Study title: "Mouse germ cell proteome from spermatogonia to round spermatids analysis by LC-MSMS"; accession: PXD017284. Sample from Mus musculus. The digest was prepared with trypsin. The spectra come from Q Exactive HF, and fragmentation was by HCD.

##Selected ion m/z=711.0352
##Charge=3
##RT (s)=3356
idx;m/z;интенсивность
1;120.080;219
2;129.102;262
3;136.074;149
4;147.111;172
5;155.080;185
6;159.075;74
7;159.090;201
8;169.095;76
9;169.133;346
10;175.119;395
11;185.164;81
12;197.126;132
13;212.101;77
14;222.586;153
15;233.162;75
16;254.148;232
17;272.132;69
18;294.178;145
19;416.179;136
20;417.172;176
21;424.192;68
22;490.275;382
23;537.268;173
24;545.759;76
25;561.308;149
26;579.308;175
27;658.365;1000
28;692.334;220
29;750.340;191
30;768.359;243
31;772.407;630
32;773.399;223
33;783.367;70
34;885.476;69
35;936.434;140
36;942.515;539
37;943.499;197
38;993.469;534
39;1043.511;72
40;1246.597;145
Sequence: SAAGHLGSSPAGPVGINPAPFAR, probability 99%
Mass error: -6.2 ppm; Share of listed intensity explained: 70%; Species: Mus musculus
Peak assignments:
y1: 175.12
y4: 490.28
y5: 561.31
y6: 658.37
y7: 772.41
y8: 885.48
y9: 942.52
b2: 159.08
b5: 424.19
b6: 537.27
b9: 768.36
b11: 936.43
b12: 993.47
b13++: 545.76
b15: 1246.60
b3-H2O: 212.10
b9-H2O: 750.34
internal GP: 155.08
internal PA: 169.10
internal PV-CO: 169.13
internal PV: 197.13
internal GPV: 254.15
immonium F: 120.08